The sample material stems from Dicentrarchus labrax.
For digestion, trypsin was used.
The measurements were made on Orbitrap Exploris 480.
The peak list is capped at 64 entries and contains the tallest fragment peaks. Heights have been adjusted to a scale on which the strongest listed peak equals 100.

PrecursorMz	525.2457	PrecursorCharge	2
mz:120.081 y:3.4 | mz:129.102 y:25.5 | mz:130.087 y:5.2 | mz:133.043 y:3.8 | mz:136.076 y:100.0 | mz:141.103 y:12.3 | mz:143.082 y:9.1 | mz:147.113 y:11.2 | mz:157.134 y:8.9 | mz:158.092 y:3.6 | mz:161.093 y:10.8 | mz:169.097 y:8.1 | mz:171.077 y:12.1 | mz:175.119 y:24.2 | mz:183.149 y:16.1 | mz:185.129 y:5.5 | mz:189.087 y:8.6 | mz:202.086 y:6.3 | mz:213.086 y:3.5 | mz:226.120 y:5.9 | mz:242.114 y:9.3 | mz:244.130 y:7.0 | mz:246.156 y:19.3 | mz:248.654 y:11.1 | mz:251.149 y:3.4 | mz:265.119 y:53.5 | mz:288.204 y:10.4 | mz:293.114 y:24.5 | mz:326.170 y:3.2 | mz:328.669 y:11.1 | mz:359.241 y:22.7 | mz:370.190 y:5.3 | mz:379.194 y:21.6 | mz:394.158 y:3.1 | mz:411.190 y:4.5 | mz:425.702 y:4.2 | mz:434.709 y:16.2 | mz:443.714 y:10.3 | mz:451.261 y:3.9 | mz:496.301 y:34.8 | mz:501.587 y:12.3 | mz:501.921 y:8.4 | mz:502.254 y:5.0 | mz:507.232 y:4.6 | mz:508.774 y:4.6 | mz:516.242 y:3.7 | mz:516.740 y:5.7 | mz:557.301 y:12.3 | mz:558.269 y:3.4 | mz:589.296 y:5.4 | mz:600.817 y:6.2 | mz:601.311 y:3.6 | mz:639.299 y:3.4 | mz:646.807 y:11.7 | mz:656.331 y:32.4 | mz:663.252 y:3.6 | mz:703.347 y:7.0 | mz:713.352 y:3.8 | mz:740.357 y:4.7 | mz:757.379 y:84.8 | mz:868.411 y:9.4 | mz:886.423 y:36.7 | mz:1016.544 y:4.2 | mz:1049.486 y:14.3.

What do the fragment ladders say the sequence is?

Precursor m/z = 525.2457, charge = 2+, neutral mass = 1048.477 Da.

y series, read from the C-terminus, beginning at water plus a proton (19.018):
y1 175.119: +156.101 = R
y2 246.156: +71.037 = A
y3 359.241: +113.085 = L/I
y4 496.301: +137.060 = H
y5 656.331: +160.030 = C(+57.02)
y6 757.379: +101.048 = T
y7 886.423: +129.044 = E
From: last y ion; to: whole peptide (MH+); difference: 163.06 = Y

b-ion ladder, read starting at the N-terminus, from a single proton (1.007):
b2 293.114: +292.107 = possibly E + Y
b3 394.158: +101.044 = T

This spectrum was matched to YETC[Carbamidomethyl]HLAR, which has a computed mass of 1048.476 Da. The masses do not tell L from I, so that choice is not read from the ladders.

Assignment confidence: 0.99
Annotation: 175.12 -> y1, 246.16 -> y2, 359.24 -> y3, 496.30 -> y4, 248.65 -> y4++, 656.33 -> y5, 328.67 -> y5++, 757.38 -> y6, 379.19 -> y6++, 886.42 -> y7, 443.71 -> y7++, 293.11 -> b2, 394.16 -> b3, 158.09 -> y1-NH3, 639.30 -> y5-NH3, 740.36 -> y6-NH3, 370.19 -> y6-H2O++, 868.41 -> y7-H2O, 434.71 -> y7-H2O++, 265.12 -> a2, 516.24 -> p-H2O++, 1049.49 -> p, 157.13 -> internal-LA-CO, 185.13 -> internal-LA, 251.15 -> internal-HL, 133.04 -> Imm-C(cam), 136.08 -> Imm-Y